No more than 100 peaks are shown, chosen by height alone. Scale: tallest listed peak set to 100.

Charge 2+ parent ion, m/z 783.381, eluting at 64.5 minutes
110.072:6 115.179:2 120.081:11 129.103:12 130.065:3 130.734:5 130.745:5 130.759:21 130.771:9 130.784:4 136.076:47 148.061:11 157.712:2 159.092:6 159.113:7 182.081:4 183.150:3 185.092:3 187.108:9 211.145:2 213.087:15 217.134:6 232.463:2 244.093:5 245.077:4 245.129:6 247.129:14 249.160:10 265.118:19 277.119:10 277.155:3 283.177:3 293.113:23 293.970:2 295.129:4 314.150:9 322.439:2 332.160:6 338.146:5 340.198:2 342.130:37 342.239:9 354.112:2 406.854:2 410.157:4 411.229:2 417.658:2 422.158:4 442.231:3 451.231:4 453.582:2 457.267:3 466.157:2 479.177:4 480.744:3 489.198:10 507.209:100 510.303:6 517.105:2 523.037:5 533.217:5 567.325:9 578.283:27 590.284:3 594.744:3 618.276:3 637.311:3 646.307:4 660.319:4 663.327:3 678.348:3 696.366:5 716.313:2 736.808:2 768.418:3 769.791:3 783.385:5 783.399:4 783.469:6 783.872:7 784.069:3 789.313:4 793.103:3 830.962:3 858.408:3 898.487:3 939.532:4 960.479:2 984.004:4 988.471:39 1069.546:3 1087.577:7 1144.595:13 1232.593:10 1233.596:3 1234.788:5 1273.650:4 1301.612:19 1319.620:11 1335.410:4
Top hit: YEEGPGKNLPFSVE
Match confidence: very strong
PTMs: none; Elemental formula: C71H104N16O24; Calculated monoisotopic mass: 1564.7409 Da; Cleavages seen: 7 of 13; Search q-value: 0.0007; Protein: Cytochrome c oxidase subunit 7C, mitochondrial (COX7C, P15954); Protein's organism: Homo sapiens; Precursor neutral mass: 1564.747 Da
What each peak is: 120.081 = immonium F, 136.076 = immonium Y, 148.061 = y1, 247.129 = y2, 265.118 = a2, 283.177 = int(PGK), 293.113 = b2, 314.150 = int(PFS-18), 332.160 = int(PFS), 340.198 = int(GPGK), 422.158 = b3, 479.177 = b4, 510.303 = int(PGKNL), 578.283 = y5, 660.319 = b12^2, 960.479 = a9, 988.471 = b9, 1087.577 = y10, 1144.595 = y11, 1232.593 = b11, 1233.596 = b11 isotope, 1273.650 = y12, 1301.612 = b12-18, 1319.620 = b12

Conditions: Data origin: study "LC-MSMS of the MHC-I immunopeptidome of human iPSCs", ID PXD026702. The sample comes from Homo sapiens. Which protease was used? None; the peptides were measured undigested. The instrument in this experiment was Q Exactive HF.